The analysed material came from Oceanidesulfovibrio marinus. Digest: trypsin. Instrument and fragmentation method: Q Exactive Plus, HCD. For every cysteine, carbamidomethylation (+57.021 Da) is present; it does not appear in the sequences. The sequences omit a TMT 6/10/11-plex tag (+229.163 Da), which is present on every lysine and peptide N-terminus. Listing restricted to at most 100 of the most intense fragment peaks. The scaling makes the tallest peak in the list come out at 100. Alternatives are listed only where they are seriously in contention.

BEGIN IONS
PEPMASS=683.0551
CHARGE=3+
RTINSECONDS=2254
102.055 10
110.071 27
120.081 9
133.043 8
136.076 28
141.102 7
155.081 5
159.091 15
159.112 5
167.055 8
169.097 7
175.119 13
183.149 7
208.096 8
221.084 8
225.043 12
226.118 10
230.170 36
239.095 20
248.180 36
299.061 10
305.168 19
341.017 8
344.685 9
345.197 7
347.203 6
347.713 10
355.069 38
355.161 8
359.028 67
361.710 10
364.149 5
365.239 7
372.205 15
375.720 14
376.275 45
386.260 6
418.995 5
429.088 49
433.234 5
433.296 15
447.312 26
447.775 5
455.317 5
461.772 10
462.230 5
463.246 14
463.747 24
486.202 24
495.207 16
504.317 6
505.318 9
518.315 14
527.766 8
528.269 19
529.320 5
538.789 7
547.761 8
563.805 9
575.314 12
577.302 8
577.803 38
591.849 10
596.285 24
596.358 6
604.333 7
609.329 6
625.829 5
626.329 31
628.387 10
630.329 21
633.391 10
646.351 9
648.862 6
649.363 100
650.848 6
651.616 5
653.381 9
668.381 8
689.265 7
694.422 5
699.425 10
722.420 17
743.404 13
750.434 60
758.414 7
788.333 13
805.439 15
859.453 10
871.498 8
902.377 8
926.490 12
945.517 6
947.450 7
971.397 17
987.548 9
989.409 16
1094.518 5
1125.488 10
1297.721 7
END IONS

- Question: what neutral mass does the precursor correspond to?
  2046.143 Da, where the mass equals 3 times (m/z − 1.00728).

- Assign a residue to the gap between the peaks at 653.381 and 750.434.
  Measured gap 97.053 versus residue mass 97.053: a match to proline (P).

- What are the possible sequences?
  DKGYLFDPGYGK
How sure: secure

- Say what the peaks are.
  376.275: y1, 433.296: y2, 596.358: y3, 653.381: y4, 750.434: y5, 375.720: y5²⁺, 433.234: y6²⁺, 345.197: b1, 461.772: b4²⁺, 518.315: b5²⁺, 591.849: b6²⁺, 1297.721: b7, 649.363: b7²⁺, 120.081: Imm-F, 136.076: Imm-Y, 230.170: tag ion

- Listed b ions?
  b1, b4, b5, b6 and b7.

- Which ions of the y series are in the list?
  y1, y2, y3, y4, y5 and y6.

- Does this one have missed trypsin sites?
  1; cleavage was missed after K2.